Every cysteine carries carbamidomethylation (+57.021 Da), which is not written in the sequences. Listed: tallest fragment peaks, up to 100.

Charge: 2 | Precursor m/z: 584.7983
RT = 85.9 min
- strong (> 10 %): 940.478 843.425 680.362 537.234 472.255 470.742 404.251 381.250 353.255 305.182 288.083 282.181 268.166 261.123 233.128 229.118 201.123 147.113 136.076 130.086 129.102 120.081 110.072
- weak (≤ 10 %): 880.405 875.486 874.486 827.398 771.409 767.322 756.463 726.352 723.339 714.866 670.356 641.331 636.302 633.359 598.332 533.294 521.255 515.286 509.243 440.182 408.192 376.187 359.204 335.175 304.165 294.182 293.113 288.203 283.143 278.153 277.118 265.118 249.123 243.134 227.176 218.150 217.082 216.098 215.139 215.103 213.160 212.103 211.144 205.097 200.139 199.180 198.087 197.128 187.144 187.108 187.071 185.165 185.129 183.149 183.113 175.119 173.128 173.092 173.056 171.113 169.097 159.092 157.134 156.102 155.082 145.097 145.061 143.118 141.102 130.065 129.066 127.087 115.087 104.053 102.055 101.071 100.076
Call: DIPYFEVSAK
Posterior probability: 99%
Chemical formula: C55H81N11O17; Precursor error: +0.7 ppm; Matched intensity: 62%; Cleavages seen: 8 of 9; Protein: Ras-related protein Rab-7b (RAB7B, Q96AH8); Residues: 146-155; Protein's organism: Homo sapiens; Observed mass: 1167.582 Da; Residues whose order the peaks leave open: D1-I2
Matched peaks:
mz,ion
201.123,a2
680.362,y6
470.742,y8^2+
233.128,int. PY-CO
843.425,y7
940.478,y8
136.076,immonium Y
261.123,int. PY
120.081,immonium F
147.113,y1
129.102,y1-H2O
537.234,int. PYFE
229.118,b2
305.182,y3
130.086,y1-NH3
404.251,y4
533.294,y5
211.144,int. IP
169.097,int. VS-H2O
187.108,int. VS
102.055,immonium E
183.149,int. IP-CO
636.302,b5
218.150,y2
408.192,int. PYF
277.118,int. FE
376.187,int. FEV
440.182,int. YFE
249.123,int. FE-CO
200.139,y2-H2O
723.339,int. PYFEVS
515.286,y5-H2O

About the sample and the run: Material from Homo sapiens was analysed. Recorded for this sample: material: saliva; clinical group: healthy; fraction: 6. Proteolytic enzyme: trypsin. Fragmentation technique: HCD.